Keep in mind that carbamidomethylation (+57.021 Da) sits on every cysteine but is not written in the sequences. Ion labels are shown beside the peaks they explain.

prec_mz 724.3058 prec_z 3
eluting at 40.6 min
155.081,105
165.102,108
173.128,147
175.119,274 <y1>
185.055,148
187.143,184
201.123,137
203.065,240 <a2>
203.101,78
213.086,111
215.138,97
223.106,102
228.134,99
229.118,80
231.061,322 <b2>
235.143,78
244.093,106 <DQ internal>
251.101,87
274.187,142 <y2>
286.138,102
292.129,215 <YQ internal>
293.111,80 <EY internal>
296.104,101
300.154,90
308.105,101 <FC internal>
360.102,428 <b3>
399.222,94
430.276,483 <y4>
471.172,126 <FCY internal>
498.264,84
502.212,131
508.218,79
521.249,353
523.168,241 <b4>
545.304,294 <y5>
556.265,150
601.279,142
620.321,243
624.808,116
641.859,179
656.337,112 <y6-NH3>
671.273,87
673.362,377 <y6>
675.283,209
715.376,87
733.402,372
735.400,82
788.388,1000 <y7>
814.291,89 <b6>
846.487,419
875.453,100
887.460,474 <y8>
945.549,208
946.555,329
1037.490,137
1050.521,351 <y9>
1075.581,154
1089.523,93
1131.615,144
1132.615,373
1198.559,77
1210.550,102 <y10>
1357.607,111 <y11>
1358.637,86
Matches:
* DDEYYQFCYVDQDGVVR: confident
Mass error: +0.3 ppm
Explained intensity: 47%
Backbone bonds with an ion: 13 of 16
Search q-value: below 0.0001
Source protein: Calcium-binding and coiled-coil domain-containing protein 2 (CALCOCO2, A0A8C0LWK6)
Position in protein: 101-117
Taxon: Canis lupus
Order not shown by the fragments: Y5-Q6, G14-V15

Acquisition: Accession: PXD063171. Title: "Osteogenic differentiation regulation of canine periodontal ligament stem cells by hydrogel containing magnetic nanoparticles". Sample: Canis lupus lupus. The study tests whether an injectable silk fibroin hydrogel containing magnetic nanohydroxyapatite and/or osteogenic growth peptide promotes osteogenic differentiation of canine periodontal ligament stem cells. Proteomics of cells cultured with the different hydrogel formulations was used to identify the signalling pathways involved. Conditions of this sample: material: periodontal ligament stem cells. Proteolysis: trypsin. The instrument used was Q Exactive.